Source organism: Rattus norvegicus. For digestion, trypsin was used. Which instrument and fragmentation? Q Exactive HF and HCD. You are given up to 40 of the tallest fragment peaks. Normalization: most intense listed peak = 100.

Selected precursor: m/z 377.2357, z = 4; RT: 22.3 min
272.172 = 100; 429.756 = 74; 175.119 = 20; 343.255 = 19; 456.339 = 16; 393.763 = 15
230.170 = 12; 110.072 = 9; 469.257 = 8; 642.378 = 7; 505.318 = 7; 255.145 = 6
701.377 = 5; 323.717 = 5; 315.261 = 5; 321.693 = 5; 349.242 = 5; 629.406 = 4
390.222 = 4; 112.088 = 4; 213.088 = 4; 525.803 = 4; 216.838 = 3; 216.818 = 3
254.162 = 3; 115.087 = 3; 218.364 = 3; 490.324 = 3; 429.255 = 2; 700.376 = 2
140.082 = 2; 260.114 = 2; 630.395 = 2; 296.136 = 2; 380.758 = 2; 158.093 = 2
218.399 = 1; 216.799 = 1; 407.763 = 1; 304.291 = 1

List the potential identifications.
(tmt)-IILGTHHEK(tmt)
Estimated probability: 0.99

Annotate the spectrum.
m/z 110.072: imm. H
m/z 230.170: whole tag
m/z 296.136: internal-GTH
m/z 315.261: a1
m/z 321.693: y3^2
m/z 343.255: b1
m/z 390.222: y4^2
m/z 456.339: b2
m/z 469.257: y6^2
m/z 505.318: y2
m/z 525.803: y7^2
m/z 642.378: y3